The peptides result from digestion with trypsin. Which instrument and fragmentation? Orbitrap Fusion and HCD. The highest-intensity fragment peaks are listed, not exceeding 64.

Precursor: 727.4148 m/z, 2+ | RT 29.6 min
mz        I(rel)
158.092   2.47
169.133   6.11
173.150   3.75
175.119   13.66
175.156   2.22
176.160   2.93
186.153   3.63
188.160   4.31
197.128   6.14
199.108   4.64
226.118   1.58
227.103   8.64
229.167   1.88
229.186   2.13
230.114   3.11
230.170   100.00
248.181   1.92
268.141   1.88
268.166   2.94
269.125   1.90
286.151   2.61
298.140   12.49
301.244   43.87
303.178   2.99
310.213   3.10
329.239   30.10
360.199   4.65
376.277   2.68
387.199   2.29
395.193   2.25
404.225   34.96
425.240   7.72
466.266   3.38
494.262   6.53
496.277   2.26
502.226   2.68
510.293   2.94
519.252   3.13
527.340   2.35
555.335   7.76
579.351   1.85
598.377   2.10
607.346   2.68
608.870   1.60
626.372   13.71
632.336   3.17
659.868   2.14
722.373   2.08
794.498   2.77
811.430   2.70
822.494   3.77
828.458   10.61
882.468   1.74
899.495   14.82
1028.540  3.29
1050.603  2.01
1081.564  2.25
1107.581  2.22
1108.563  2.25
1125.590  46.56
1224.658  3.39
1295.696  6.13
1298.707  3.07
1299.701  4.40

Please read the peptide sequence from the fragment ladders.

Precursor: m/z 727.4148; charge: 2+; neutral mass: 1452.815 Da.

In the y series, reading runs from the C-terminus and begins at water plus a proton (19.018):
y1 175.119: +156.101 = R
y2 303.178: +128.059 = Q
y3 404.225: +101.047 = T
y4 519.252: +115.027 = D
y5 632.336: +113.084 = L/I
y7 828.458: +196.122 = a gap that may be P + V (this step gives no order)
y8 899.495: +71.037 = A
y9 1028.540: +129.045 = E
y10 1125.590: +97.050 = P
Intact peptide (MH+) less the final y ion: 328.23 = V with the terminal +229.16

b series, reading in from the N-terminus, initial value a proton (1.007):
b1 329.239: +328.232 = V with the terminal +229.16
b3 555.335: +226.096 = a gap that may be E + P (this step gives no order)
b4 626.372: +71.037 = A
b6 822.494: +196.122 = a gap that may be P + V (this step gives no order)
b8 1050.603: +228.109 = a gap that may be D + L/I, or E + V, or M + P (this step gives no order)
The whole peptide (MH+ - H2O) lies 385.21 above the last b ion, matching a gap (residues unknown)

Together the steps give [+229.1629]-VPEA[gap 196.122]LDTQR, with each open stretch written as its mass. Read L as L or I.

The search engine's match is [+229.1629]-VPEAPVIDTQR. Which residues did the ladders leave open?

The gap of 196.122 is PV, calculated 196.121.
Whole peptide: calculated 1452.814 Da, measured 1452.815.

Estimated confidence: secure
Peak identities: 158.092: y1-NH3, 169.133: internal PV-CO, 175.119: y1, 197.128: internal PV, 199.108: internal PE-CO, 227.103: internal PE, 230.114: internal TQ, 230.170: intact tag, 268.166: internal APV, 286.151: y2-NH3, 298.140: internal PEA, 301.244: a1, 303.178: y2, 310.213: internal PVI, 329.239: b1, 387.199: y3-NH3, 395.193: internal PEAP, 404.225: y3, 425.240: internal PVID, 494.262: internal PEAPV, 502.226: y4-NH3, 519.252: y4, 527.340: a3, 555.335: b3, 598.377: a4, 607.346: internal PEAPVI, 626.372: b4, 632.336: y5, 794.498: a6, 811.430: y7-NH3, 822.494: b6, 828.458: y7, 882.468: y8-NH3, 899.495: y8, 1028.540: y9, 1050.603: b8, 1107.581: y10-H2O, 1108.563: y10-NH3, 1125.590: y10